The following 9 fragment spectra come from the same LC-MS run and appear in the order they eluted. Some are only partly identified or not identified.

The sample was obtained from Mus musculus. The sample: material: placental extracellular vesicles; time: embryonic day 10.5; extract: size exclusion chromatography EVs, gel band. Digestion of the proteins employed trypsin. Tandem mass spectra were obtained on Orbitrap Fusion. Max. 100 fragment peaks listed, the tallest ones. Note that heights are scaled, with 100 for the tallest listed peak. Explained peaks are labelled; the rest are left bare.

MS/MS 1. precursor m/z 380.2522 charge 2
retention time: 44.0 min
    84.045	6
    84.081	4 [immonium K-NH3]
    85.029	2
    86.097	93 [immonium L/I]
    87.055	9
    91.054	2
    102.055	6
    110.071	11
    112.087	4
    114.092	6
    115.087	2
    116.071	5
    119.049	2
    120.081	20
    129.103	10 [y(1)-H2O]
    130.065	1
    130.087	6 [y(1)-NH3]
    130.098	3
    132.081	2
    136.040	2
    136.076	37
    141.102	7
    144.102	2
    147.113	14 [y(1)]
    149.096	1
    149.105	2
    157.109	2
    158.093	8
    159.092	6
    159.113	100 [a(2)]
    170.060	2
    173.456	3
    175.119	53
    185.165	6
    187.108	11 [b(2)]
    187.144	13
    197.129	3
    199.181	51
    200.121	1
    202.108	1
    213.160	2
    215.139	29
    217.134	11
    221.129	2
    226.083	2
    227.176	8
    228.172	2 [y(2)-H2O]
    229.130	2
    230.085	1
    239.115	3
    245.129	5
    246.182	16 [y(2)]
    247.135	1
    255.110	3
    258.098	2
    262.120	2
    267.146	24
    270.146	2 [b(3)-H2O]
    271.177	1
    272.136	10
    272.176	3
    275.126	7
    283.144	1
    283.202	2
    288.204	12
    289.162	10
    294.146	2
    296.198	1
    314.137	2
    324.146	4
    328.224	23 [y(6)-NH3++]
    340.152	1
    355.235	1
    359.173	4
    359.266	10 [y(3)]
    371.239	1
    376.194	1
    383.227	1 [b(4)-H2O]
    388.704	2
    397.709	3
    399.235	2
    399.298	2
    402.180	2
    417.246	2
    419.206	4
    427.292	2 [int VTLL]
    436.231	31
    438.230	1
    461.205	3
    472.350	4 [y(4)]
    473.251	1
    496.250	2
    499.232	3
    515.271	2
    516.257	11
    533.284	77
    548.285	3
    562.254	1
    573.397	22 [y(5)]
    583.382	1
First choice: SVTLLVK - 0.90

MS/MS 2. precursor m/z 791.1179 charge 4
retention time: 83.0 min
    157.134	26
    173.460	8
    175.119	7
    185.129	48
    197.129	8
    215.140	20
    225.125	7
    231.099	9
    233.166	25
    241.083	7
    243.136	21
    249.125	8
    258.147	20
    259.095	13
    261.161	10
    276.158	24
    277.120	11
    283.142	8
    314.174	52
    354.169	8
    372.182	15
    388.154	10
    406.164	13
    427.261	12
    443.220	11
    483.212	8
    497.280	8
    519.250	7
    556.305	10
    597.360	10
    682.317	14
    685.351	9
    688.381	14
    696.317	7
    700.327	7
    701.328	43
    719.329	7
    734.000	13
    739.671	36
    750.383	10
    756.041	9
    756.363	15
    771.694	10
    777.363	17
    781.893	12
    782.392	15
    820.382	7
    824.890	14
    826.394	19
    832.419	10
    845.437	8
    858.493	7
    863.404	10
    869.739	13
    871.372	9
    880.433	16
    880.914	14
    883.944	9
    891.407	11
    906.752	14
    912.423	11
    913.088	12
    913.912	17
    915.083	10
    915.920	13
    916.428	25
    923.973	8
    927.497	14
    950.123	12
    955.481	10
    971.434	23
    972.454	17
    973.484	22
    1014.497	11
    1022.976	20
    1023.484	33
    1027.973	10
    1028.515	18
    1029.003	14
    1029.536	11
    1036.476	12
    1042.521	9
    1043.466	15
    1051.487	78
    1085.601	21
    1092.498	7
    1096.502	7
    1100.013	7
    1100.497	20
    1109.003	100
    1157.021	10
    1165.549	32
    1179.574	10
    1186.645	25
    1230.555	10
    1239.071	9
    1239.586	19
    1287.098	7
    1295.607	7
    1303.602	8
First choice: no reliable match

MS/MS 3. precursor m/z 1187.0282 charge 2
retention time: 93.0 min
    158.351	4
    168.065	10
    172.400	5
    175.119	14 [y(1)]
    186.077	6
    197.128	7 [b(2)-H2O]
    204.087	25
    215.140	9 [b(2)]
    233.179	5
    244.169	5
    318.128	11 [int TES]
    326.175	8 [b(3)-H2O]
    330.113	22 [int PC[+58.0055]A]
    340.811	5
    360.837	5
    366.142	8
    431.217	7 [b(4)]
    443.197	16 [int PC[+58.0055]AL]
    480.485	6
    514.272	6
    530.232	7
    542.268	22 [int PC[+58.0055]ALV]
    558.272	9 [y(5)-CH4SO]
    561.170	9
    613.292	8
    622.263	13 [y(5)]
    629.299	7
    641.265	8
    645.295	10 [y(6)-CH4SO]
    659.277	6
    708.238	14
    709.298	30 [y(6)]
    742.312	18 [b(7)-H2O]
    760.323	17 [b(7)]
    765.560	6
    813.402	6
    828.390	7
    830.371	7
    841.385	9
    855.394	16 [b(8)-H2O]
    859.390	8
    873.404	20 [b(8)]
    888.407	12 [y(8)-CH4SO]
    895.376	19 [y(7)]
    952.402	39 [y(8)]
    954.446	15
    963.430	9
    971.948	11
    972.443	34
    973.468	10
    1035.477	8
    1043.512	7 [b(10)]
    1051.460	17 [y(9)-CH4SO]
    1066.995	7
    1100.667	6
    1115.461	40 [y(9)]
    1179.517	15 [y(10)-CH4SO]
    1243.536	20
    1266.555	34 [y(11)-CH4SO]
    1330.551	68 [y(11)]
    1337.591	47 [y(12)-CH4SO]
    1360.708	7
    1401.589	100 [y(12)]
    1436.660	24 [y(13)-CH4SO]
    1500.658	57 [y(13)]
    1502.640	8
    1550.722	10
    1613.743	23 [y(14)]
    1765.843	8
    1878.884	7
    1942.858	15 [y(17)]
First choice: LTESPC[+58.0055]ALVASQYGWSGNM[+15.9949]ER - 0.90

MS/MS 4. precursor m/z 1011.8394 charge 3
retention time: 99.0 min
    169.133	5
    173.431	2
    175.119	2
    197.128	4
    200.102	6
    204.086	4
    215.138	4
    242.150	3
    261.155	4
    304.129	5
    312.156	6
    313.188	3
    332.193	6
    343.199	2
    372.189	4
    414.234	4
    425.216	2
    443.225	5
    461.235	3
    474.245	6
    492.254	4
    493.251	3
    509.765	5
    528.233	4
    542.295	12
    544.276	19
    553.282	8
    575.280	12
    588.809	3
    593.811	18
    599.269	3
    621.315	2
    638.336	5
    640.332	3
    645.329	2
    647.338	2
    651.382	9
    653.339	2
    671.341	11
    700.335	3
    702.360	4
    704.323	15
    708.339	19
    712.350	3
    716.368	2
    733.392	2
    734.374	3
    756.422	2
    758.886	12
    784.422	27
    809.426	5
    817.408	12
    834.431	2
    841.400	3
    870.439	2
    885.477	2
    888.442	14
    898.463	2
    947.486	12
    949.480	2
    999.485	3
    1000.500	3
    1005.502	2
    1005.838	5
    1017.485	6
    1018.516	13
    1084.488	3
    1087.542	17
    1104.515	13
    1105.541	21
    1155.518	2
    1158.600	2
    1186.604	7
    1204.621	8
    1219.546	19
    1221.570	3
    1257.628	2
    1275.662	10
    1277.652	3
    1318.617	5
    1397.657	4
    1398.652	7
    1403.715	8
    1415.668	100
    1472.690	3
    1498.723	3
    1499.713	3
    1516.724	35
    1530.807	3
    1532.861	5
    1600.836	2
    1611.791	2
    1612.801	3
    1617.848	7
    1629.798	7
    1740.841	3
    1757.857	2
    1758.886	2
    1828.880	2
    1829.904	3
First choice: no confident match
A peptide near this m/z would explain some peaks: AGDKAVEIYASVAQLTPVDSEALENEANK/3 at m/z 1011.51, with y(2) 261.155, y(3) 332.193, b(4) 372.189, b(5) 443.225, y(4) 461.235, b(6) 542.295, y(5) 575.280, b(7) 671.341, y(6) 704.323, b(8) 784.422, y(7) 817.408, y(8) 888.442, b(9) 947.486, y(9) 1017.485, b(10) 1018.516, y(10) 1104.515, b(11) 1105.541, b(12) 1204.621, y(11) 1219.546, b(13) 1275.662, y(12) 1318.617, b(14) 1403.715, y(13) 1415.668, y(14) 1516.724, b(16) 1617.848, y(15) 1629.798, y(16) 1757.857, y(17) 1828.880

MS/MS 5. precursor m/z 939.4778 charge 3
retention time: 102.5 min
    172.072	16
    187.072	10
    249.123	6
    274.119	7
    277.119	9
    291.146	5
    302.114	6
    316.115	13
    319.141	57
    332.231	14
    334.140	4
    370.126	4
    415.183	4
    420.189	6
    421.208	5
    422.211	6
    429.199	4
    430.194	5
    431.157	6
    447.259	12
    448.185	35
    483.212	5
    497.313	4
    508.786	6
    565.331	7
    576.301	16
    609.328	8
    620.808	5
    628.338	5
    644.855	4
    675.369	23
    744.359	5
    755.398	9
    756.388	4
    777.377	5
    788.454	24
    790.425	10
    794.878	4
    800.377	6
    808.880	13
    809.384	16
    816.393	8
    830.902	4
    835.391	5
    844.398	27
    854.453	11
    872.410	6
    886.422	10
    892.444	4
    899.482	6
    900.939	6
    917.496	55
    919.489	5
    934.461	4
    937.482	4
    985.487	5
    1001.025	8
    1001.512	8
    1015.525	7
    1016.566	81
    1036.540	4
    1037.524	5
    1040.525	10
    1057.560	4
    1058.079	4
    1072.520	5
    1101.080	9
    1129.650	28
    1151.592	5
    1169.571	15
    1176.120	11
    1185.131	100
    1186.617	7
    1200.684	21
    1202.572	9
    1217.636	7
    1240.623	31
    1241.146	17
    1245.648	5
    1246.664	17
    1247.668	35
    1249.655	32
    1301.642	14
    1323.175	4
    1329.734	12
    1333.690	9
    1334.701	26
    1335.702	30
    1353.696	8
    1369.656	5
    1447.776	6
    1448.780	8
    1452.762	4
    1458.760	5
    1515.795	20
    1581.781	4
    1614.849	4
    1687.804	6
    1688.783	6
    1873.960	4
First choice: no reliable match

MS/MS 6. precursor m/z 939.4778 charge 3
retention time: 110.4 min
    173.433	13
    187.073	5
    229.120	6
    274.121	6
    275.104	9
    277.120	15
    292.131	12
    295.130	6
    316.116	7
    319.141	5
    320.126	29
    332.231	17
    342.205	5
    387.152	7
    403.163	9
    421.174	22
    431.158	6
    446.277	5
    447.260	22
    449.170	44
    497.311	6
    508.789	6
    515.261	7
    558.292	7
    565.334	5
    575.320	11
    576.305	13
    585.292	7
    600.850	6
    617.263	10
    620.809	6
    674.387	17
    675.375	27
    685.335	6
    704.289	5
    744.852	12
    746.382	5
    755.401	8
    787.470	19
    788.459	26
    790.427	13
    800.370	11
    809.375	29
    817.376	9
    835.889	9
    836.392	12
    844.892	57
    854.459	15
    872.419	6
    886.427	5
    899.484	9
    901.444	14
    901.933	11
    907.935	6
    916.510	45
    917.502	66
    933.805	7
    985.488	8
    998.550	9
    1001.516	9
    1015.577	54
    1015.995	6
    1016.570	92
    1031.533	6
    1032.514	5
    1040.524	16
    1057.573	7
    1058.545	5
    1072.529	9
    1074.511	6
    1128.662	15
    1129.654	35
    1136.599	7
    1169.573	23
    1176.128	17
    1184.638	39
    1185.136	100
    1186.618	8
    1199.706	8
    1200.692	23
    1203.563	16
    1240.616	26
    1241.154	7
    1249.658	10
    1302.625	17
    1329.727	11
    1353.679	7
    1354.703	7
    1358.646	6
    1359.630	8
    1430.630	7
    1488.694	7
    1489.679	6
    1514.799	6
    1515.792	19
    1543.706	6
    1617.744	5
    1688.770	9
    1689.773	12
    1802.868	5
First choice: no confident match

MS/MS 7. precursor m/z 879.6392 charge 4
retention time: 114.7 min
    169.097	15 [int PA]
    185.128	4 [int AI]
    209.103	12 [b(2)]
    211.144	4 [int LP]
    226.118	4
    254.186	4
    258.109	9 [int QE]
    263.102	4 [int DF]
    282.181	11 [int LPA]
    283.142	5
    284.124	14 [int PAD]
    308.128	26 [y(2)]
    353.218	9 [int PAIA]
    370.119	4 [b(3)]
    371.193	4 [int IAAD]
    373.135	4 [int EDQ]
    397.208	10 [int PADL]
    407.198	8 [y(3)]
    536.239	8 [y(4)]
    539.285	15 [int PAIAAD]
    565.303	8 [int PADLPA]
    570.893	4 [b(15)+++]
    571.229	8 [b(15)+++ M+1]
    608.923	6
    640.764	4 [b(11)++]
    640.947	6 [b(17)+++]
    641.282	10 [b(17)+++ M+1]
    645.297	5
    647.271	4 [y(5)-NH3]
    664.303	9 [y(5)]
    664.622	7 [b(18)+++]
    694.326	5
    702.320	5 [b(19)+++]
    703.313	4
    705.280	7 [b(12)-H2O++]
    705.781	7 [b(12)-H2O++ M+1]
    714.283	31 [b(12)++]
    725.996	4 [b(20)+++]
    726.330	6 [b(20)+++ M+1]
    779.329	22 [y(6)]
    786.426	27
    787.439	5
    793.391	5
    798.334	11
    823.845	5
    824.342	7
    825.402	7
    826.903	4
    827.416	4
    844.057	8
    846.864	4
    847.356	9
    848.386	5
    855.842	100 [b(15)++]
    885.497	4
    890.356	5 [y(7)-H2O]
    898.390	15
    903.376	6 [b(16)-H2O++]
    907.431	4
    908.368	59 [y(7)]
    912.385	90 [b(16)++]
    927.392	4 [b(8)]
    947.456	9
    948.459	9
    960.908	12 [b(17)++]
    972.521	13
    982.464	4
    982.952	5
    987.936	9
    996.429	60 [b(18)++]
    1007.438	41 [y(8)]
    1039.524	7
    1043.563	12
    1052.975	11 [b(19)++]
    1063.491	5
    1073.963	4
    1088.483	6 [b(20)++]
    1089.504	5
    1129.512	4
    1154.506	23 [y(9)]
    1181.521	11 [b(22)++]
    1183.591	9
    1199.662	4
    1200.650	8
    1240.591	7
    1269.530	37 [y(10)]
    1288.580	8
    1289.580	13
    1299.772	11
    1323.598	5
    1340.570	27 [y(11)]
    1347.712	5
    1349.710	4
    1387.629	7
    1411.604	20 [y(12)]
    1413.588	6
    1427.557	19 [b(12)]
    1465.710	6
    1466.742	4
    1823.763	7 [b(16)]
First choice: AHC[+58.0055]LSEVEHDTM[+15.9949]PADLPAIAADFVEDQEVC[+58.0055]K - 0.90

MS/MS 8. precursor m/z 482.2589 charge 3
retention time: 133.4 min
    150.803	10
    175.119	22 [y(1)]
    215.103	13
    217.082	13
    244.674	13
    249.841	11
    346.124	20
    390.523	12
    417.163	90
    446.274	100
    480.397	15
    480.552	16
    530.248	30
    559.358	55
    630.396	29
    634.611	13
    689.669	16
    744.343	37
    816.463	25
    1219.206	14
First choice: SSHLQIPELQHR - 0.50; else none of these - 0.50

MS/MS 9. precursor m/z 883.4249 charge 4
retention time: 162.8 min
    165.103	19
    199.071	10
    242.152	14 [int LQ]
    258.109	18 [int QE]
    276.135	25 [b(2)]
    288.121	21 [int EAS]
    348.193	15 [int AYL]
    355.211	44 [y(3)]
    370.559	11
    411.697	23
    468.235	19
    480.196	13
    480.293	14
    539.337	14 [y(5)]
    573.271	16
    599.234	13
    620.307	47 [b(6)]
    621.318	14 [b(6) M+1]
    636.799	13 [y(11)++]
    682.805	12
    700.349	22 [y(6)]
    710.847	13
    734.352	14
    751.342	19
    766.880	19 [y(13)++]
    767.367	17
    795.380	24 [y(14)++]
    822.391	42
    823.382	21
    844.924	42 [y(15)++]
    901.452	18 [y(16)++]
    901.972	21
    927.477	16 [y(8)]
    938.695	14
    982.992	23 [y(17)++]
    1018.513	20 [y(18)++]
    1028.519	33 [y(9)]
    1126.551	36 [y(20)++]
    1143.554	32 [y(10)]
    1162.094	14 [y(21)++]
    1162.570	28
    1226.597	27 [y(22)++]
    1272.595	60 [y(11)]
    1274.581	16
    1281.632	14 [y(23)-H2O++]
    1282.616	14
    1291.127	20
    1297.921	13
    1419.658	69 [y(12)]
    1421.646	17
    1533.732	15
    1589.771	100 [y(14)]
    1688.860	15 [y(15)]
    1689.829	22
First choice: FQSSAVM[+15.9949]ALQEASEAYLVGLFEDTNLC[+58.0055]AIHAK - 0.90